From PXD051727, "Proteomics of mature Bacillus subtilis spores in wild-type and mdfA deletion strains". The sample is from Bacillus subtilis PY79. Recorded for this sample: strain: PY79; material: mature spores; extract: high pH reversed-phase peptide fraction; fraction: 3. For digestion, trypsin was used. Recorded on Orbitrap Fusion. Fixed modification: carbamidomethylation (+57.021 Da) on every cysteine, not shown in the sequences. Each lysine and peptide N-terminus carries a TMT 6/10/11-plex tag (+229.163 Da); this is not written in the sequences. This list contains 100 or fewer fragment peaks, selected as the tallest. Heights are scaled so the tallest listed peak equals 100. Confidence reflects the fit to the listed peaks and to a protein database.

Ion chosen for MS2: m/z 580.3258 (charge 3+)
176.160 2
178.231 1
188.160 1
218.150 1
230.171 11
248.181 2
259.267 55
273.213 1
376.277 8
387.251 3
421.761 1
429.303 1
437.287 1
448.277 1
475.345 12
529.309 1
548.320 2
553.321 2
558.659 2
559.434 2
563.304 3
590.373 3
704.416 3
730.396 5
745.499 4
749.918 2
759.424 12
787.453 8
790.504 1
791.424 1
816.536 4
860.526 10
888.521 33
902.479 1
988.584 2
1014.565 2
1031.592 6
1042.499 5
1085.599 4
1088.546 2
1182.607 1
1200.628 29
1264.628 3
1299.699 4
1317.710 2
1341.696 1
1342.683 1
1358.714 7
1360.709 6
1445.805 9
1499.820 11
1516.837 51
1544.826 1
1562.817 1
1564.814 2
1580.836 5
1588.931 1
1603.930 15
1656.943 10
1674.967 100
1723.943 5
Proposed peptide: KGEDM[Oxidation]NDVK, 90%
Formula: C65[13C]12H130N15[15N]3O24S
Theoretical neutral mass: 1737.9540 Da
Bond coverage: 6 of 8
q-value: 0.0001
Protein: D-alanyl-D-alanine carboxypeptidase DacF (dacF, P38422)
Organism: Bacillus subtilis
Observed mass: 1737.956 Da
Residues whose order the peaks leave open: K1-E3
Marked peaks: 230.171 -> tag ion, 376.277 -> y1, 387.251 -> b3^2, 475.345 -> y2, 559.434 -> a1, 590.373 -> y3, 704.416 -> y4, 745.499 -> a3, 787.453 -> y5-64, 860.526 -> a4, 888.521 -> b4, 902.479 -> y6-64, 1085.599 -> b6-64, 1088.546 -> y8-64, 1200.628 -> b7-64, 1264.628 -> b7, 1299.699 -> b8-64